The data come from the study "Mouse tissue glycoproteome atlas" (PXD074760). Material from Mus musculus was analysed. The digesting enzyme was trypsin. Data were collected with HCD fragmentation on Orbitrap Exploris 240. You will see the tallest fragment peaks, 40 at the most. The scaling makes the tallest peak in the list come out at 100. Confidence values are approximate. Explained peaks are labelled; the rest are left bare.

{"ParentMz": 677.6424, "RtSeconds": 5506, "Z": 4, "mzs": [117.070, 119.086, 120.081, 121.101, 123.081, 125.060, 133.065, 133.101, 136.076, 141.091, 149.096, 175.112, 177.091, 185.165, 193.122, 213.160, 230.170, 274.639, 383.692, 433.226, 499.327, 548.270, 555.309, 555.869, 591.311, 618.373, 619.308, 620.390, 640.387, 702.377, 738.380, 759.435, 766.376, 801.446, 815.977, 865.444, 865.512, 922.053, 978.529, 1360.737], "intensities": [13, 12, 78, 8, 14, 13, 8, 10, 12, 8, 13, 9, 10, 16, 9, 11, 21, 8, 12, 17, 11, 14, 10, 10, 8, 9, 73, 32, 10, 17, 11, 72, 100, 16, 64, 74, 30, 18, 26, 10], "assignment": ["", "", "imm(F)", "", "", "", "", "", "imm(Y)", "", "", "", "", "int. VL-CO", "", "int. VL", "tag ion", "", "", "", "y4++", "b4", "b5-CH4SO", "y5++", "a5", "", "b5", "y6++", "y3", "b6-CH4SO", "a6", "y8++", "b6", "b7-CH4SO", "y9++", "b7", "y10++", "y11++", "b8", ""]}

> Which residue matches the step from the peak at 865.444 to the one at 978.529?
The peaks are 113.085 apart, matching leucine or isoleucine (L/I) with residue mass 113.084.

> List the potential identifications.
(tmt)-GM(ox)GGAFVLVLYDEIK(tmt)K(tmt)YT
Chance of being right: 0.99

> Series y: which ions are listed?
y3, y4, y5, y6, y8, y9, y10 and y11.